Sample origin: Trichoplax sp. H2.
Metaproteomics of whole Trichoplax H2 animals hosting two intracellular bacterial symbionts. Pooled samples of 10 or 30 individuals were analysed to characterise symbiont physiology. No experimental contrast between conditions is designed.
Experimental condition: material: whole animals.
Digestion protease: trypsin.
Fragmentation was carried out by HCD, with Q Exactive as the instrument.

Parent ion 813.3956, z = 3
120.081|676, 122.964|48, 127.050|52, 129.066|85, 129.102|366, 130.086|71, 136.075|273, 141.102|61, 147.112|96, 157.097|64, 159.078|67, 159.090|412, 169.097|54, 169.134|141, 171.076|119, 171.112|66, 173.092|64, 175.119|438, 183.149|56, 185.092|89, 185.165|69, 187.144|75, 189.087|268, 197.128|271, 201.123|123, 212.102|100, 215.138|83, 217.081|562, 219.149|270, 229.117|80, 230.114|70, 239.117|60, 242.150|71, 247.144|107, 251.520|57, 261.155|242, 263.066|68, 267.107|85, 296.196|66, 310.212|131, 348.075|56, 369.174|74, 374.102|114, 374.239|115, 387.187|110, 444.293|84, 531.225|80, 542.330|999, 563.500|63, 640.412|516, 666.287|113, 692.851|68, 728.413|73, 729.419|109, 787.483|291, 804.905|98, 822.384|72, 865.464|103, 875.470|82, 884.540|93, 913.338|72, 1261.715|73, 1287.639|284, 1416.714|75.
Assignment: TDIGVVNEGHEPEWFWPALGGK - strong
Modified residues: none; Molecular formula: C113H160N28O33; Monoisotopic mass: 2437.1703 Da; Explained intensity: 51%; Bond coverage: 10 of 21; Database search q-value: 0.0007; From protein: HP domain-containing protein (TRIADDRAFT_29352, B3S5C5); Protein positions: 573-594; Neutral mass: 2437.165 Da
Annotated peaks: 120.081 imm. F, 129.102 y1-18, 130.086 y1-17, 141.102 int(PA-28), 147.112 y1, 157.097 int(GV), 159.090 imm. W, 169.097 int(PA), 171.112 int(IG), 189.087 a2, 201.123 int(DI-28), 217.081 b2, 229.117 int(DI), 242.150 int(ALG), 261.155 y3, 267.107 int(HE), 369.174 b4-18, 374.239 y4, 387.187 b4, 542.330 y6, 728.413 y7, 875.470 y8, 1287.639 y11, 1416.714 y12